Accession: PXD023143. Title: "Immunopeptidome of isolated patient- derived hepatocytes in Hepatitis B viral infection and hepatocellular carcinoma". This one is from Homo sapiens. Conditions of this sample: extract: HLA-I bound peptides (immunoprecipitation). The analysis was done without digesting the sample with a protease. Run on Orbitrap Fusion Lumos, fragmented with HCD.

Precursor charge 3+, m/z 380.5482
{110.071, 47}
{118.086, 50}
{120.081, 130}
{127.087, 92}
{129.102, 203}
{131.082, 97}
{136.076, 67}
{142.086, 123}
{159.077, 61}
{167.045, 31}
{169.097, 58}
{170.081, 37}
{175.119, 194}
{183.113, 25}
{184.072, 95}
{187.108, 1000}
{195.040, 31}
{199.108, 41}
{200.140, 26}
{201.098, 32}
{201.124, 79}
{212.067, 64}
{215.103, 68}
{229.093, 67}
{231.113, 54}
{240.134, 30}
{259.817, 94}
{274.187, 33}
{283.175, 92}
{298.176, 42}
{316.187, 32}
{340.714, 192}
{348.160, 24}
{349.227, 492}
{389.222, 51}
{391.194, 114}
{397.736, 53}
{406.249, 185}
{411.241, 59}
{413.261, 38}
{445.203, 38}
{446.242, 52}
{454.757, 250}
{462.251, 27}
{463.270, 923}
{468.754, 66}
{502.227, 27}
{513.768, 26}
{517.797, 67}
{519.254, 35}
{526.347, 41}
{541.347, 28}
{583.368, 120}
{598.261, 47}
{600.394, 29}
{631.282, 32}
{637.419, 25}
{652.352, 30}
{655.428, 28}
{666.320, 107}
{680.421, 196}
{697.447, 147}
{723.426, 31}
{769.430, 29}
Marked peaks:
y1	175.12
y2	274.19
y5	600.39
y6	697.45
y6(2+)	349.23
y7(2+)	406.25
y8(2+)	463.27
b2	215.10
y3-NH3	413.26
y4-NH3	526.35
y5-NH3	583.37
y6-NH3	680.42
y6-NH3(2+)	340.71
y7-NH3(2+)	397.74
y8-NH3(2+)	454.76
a2	187.11
internal NN-CO	201.10
internal NN	229.09
Likeliest peptide: DVNNPGLRVR
Reliability: very high, 99%
Modified residues: none; Elemental formula: C47H82N18O15; Mass error: +1.8 ppm; Intensity explained: 61%; Bond coverage: 6 of 9; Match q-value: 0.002; Source protein: Mitochondrial tRNA methylthiotransferase CDK5RAP1 (CDK5RAP1, Q96SZ6); Location: 556-565; Protein's organism: Homo sapiens